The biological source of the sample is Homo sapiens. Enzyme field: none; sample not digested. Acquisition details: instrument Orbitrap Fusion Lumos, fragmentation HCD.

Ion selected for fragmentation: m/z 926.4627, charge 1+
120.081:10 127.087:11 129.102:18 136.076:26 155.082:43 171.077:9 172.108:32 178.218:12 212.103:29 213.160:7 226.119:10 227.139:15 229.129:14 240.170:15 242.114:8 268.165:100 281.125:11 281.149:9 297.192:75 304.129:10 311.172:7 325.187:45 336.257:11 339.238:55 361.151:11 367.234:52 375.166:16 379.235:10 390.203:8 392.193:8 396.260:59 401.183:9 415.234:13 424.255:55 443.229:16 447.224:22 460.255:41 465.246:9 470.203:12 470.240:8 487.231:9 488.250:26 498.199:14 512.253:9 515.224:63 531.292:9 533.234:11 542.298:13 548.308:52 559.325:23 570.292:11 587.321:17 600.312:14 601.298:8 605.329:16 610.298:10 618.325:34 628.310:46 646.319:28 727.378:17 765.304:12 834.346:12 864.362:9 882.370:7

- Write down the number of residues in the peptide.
  9 residues.

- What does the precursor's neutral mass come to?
  925.455 Da, from (m/z − 1.00728) × 1.

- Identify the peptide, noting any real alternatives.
  SAYGPGLVY, confident, 99%

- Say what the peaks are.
  imm. Y = 136.076, y2 = 281.149, b4-H2O = 361.151, b6-H2O = 515.224, b6 = 533.234, y5 = 548.308, y6 = 605.329, a7 = 618.325, b7-H2O = 628.310, b7 = 646.319, b8-H2O = 727.378

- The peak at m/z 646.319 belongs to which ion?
  m/z 646.319 is b7: the first 7 residues (SAYGPGL), charge 1+.